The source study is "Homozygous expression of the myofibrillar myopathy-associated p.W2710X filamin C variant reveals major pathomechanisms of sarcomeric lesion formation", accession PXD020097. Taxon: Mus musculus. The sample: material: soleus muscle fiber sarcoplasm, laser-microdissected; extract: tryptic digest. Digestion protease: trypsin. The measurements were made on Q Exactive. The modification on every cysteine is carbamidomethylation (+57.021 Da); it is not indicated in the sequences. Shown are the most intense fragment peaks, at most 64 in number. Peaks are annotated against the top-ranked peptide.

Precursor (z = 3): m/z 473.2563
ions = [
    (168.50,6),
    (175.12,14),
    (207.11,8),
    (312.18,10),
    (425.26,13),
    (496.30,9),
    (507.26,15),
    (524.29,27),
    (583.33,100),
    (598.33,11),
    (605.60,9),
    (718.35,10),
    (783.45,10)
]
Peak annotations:
175.12 → y1
312.18 → y2
425.26 → y3
496.30 → y4
583.33 → y5
783.45 → y7
507.26 → b5
718.35 → b7-H2O
Proposed peptide: KGSSFQTVSALHR
Match probability: 99%
Monoisotopic mass: 1416.7474 Da; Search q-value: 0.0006; Residues whose order the peaks leave open: K1-F5, T7-V8